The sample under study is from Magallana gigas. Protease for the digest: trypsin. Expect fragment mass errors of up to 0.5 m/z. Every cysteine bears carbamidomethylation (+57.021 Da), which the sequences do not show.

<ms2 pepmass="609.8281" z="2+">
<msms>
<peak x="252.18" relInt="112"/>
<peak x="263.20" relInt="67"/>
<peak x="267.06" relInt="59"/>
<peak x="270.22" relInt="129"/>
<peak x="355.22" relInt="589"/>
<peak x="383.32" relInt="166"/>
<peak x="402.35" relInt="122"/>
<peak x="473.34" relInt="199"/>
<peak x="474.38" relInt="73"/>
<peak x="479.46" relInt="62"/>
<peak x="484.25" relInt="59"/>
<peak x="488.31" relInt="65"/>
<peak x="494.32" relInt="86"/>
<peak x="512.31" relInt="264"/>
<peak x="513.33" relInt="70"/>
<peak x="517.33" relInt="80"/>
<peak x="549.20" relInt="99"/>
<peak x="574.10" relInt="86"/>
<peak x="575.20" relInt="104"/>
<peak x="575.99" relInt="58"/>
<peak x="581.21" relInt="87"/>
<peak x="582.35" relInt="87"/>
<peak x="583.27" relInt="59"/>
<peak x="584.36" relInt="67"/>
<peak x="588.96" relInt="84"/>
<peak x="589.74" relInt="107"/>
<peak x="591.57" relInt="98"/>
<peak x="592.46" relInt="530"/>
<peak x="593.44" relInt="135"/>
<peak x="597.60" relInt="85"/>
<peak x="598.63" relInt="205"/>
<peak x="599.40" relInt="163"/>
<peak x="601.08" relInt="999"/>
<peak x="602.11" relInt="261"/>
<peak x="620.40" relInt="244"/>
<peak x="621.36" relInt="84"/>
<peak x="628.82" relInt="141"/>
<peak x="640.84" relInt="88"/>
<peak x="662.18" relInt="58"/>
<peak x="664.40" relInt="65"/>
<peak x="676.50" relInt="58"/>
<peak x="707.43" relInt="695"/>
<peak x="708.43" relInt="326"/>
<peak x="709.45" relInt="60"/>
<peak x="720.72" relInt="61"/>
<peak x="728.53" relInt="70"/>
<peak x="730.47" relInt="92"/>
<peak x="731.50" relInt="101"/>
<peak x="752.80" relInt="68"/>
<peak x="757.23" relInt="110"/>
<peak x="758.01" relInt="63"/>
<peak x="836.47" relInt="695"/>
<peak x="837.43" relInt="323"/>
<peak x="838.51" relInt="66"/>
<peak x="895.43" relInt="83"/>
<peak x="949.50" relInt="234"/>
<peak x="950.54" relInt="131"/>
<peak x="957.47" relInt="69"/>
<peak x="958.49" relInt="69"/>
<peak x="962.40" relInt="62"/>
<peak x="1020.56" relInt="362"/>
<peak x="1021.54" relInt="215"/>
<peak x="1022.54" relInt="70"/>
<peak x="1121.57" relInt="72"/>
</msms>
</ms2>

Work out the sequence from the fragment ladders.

The neutral mass is 1217.642 Da for the 2+ precursor at m/z 609.8281.

y-ion series, C-terminus onward, starting at 19.018 (water plus a proton):
y? 402.35: +383.33 = an unassigned stretch
y? 473.34: +70.99 = A
y? 620.40: +147.06 = F
y? 707.43: +87.03 = S
y? 836.47: +129.04 = E
y? 949.50: +113.03 = L/I
y? 1020.56: +71.06 = A
y? 1121.57: +101.01 = T
Difference between MH+ and the last y ion: 97.08 = P

b series, read from the N-terminus, beginning at a proton (1.007):
b? 270.22: +269.21 = a gap (could be L/I + R, in either order)
b? 383.32: +113.10 = L/I
b? 512.31: +128.99 = E
b? 599.40: +87.09 = S

These singly charged ions give only part of the sequence: PTALESFA(383.33 Da). Leu and Ile weigh the same, so both are written L.

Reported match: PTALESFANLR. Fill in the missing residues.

NLR accounts for the 383.33 gap (calc. 383.228).
Total: 1217.640 Da calculated, 1217.642 Da from the precursor.

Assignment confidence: 99%
Interpreted peaks:
* 601.08 = p-H2O^2
* 836.47 = y7
* 707.43 = y6
* 355.22 = a4
* 1020.56 = y9
* 708.43 = y6+i
* 837.43 = y7+i
* 512.31 = b5
* 620.40 = y5
* 949.50 = y8
* 1021.54 = y9+i
* 473.34 = y4
* 383.32 = b4
* 599.40 = b6
* 950.54 = y8+i
* 270.22 = b3
* 402.35 = y3
* 252.18 = b3-H2O
* 494.32 = b5-H2O
* 621.36 = y5+i
* 474.38 = y4+i
* 1121.57 = y10
* 728.53 = b7-H2O
* 513.33 = b5+i
* 484.25 = a5